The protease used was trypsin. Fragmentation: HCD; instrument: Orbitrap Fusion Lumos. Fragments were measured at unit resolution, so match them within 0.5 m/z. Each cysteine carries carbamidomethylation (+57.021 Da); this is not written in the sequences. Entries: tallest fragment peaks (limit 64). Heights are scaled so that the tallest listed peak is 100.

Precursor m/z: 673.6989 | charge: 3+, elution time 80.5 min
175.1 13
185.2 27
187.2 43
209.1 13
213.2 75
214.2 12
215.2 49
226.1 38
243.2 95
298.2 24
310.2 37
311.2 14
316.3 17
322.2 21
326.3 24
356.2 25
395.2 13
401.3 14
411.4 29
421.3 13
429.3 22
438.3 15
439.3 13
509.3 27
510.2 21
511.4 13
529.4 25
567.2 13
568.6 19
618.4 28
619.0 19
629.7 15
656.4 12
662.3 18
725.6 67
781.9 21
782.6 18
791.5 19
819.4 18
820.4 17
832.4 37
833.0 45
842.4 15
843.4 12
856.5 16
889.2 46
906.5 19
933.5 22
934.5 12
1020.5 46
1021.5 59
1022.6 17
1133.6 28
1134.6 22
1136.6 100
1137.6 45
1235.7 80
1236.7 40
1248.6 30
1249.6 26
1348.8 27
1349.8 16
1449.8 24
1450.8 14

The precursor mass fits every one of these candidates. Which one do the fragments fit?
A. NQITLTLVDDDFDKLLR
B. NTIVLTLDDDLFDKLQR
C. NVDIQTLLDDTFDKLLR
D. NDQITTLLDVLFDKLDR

Choose A, NQITLTLVDDDFDKLLR. Count of matched b and y ions: 20 for A, 2 for B, 11 for C and 2 for D.

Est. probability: 99%
Ions assigned: {"y1": 175.1, "a2": 215.2, "b2-NH3": 226.1, "b2": 243.2, "b3": 356.2, "y3": 401.3, "a4": 429.3, "y4": 529.4, "y10 2+": 618.4, "y12 2+": 725.6, "y13 2+": 781.9, "y6": 791.5, "y14 2+": 832.4, "y15 2+": 889.2, "y7": 906.5, "y8": 1021.5, "y8 isotope": 1022.6, "y9": 1136.6, "y9 isotope": 1137.6, "y10": 1235.7, "y10 isotope": 1236.7, "y11": 1348.8, "y11 isotope": 1349.8, "y12": 1449.8, "y12 isotope": 1450.8}